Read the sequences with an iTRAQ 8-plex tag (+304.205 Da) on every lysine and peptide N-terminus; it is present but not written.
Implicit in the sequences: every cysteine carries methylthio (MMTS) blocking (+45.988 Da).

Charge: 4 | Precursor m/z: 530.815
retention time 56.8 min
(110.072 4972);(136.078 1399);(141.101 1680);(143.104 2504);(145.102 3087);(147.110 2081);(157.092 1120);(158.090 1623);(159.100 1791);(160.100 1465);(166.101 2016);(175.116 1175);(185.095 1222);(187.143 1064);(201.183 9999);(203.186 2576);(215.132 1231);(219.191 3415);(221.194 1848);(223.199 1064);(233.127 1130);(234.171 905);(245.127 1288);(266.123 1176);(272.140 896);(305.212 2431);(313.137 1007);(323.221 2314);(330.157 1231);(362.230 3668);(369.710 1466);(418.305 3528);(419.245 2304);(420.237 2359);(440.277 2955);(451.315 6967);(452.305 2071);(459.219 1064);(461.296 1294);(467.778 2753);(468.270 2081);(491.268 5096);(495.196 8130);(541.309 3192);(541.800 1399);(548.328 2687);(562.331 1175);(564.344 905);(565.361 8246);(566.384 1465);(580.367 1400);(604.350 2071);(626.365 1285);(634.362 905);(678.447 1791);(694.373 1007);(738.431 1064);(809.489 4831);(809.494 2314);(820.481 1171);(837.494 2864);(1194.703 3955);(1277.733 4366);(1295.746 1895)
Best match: RYNVPFLTFINK
Match probability: 99%
Modifications: only the fixed ones; Elemental formula: C87[13C]14H158N24[15N]2O23; Monoisotopic mass: 2119.2404 Da; Matched intensity: 32%; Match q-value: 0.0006; Organism: Homo sapiens; Measured neutral mass: 2119.231 Da
Annotation: 136.078 is imm(Y) | 305.212 is tag ion | 369.710 is b3²⁺ | 419.245 is b4²⁺ | 451.315 is y1 | 467.778 is b5²⁺ | 541.309 is b6²⁺ | 548.328 is y2-NH3 | 565.361 is y2 | 678.447 is y3 | 738.431 is b3 | 809.494 is a4 | 837.494 is b4 | 1194.703 is b7 | 1277.733 is b8-H2O | 1295.746 is b8

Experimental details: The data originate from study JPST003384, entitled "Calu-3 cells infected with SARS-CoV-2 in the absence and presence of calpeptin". This one is from Homo sapiens. Experimental condition: strain: Calu-3; material: cells. Protease used: trypsin. Analysis was carried out on TripleTOF 5600.